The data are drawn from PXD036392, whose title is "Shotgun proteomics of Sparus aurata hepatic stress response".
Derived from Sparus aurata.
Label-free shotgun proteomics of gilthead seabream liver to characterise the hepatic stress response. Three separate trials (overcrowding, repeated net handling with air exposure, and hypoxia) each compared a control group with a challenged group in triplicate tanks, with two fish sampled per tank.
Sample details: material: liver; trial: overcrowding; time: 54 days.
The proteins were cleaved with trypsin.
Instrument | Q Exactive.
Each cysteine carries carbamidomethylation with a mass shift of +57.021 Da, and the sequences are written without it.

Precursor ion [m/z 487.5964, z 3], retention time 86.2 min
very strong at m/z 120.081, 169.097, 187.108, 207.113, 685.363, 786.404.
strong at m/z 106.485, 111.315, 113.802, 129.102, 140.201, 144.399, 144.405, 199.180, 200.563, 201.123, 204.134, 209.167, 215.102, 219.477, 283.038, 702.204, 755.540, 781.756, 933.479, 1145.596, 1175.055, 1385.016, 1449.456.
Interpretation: VDLLSFTGSTHVGK - 0.90
Calculated monoisotopic mass: 1459.7671 Da
Precursor error: +0.2 ppm
Bond coverage: 5 of 13
Fragment annotation: 120.081 (Imm-F), 129.102 (y1-H2O), 187.108 (a2), 204.134 (y2), 215.102 (b2), 685.363 (y7), 786.404 (y8), 933.479 (y9)